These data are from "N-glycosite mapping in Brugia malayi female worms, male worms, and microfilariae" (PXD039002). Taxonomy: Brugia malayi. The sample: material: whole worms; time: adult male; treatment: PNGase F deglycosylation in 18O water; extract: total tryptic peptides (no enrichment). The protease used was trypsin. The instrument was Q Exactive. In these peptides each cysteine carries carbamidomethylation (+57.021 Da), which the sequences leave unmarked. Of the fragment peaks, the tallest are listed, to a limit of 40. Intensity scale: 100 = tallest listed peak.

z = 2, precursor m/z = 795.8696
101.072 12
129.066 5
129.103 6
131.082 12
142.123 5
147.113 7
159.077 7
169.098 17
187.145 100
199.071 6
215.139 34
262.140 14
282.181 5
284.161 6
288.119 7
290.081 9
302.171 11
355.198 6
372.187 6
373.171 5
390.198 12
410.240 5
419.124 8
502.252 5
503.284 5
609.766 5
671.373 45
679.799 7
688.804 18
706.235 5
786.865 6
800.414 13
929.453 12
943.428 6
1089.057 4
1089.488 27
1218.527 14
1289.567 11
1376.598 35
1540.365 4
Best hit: TISAECEEPALQDK
How sure: secure
Modifications: only the fixed ones | Chemical formula: C65H107N17O27S | Calculated monoisotopic mass: 1589.7243 Da | Precursor error: +0.2 ppm | Cleavages seen: 11 of 13 | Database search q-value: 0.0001 | Source protein: BMA-TLN-1, isoform a (bma-tln-1, A0A0J9Y905) | Location: 715-728 | Taxon: Brugia malayi | Observed mass: 1589.725 Da
Peak annotations: Q immonium at 101.072; y1-H2O at 129.103; int. SA-CO at 131.082; y1 at 147.113; int. SA at 159.077; int. PA at 169.098; a2 at 187.145; b2 at 215.139; y2 at 262.140; int. PAL at 282.181; b3-H2O at 284.161; int. SAE at 288.119; int. EC at 290.081; b3 at 302.171; b4-H2O at 355.198; y3-H2O at 372.187; y3-NH3 at 373.171; y3 at 390.198; int. PALQ at 410.240; int. ECE at 419.124; b5 at 502.252; y4 at 503.284; y10^2+ at 609.766; y6 at 671.373; y12-H2O^2+ at 679.799; y12^2+ at 688.804; precursor-H2O^2+ at 786.865; y7 at 800.414; y8 at 929.453; y9 at 1089.488; y10 at 1218.527; y11 at 1289.567; y12 at 1376.598